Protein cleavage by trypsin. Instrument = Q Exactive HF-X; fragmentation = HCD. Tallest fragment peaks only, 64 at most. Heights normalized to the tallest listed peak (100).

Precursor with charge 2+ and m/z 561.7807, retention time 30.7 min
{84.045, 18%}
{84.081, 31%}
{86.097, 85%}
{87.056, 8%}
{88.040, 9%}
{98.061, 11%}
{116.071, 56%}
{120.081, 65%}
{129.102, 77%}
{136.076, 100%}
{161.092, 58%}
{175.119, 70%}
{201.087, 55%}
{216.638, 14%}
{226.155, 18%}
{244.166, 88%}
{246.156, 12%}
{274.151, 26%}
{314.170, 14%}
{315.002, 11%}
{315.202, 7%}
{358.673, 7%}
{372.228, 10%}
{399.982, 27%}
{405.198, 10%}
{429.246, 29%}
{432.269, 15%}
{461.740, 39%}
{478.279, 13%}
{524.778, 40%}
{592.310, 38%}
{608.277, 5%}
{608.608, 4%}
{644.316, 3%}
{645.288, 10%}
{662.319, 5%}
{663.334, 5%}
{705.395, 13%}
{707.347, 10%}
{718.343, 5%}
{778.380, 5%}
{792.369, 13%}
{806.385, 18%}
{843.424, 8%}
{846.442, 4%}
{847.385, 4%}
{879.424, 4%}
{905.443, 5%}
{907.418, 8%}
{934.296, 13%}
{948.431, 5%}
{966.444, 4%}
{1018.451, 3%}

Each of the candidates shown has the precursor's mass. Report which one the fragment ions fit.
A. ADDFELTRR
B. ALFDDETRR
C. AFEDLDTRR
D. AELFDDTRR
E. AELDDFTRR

D: AELFDDTRR.

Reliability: very high, 99%
Peaks accounted for: 84.045 is immonium E-H2O, 86.097 is immonium L/I, 88.040 is immonium D, 120.081 is immonium F, 175.119 is y1, 201.087 is b2, 274.151 is y4++, 314.170 is b3, 405.198 is y6++, 432.269 is y3, 461.740 is y7++, 644.316 is y5-H2O, 645.288 is y5-NH3, 662.319 is y5, 792.369 is y6-NH3, 905.443 is y7-NH3, 948.431 is b8